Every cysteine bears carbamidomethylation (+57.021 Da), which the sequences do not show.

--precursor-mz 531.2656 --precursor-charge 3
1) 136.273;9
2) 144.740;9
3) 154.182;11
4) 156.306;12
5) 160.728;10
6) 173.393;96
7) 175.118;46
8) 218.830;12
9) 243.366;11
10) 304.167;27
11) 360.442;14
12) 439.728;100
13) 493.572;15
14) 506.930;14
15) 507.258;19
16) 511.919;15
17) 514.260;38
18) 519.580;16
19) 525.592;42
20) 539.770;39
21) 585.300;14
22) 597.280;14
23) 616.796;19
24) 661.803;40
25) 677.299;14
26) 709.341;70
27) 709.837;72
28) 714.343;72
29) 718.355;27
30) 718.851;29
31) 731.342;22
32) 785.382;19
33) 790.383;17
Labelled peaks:
175.12  y1 +R
304.17  y2 +E
439.73  y7++
539.77  y9++ +AE
597.28  y10++ +D
661.80  y11++ +E
493.57  y12+++ +R
514.26  b4
585.30  b5 +A
714.34  b6 +E
785.38  b7 +A
709.34  b12++
718.36  y5-H2O
790.38  y6-NH3
731.34  y12-NH3++
525.59  p-NH3+++
709.84  b12++ M+1
Suggested sequence: LREDAEAAERFER (high)
Mods: none; Molecular formula: C66H106N22O24; Theoretical neutral mass: 1590.7750 Da; Explained intensity: 69%; Bond coverage: 9 of 12; From protein: Pyruvate dehydrogenase E1 component (aceE, A0A0D8FY29); Protein's organism: Ferrimicrobium acidiphilum; Neutral mass: 1590.775 Da; Stretches of unproven order: A8-F11

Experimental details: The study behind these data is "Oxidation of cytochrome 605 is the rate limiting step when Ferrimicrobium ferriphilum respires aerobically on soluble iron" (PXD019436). The analysed material came from Ferrimicrobium acidiphilum DSM 19497. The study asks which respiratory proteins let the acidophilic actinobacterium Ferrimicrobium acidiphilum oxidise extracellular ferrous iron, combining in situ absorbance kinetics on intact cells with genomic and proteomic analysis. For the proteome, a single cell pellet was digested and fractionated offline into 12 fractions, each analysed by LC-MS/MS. Experimental condition: run type: fraction series; strain: DSM 19497; material: cells; fraction: basic reverse phase fraction 02. Digestion: trypsin. Spectra were acquired by HCD fragmentation; the instrument was Orbitrap Fusion.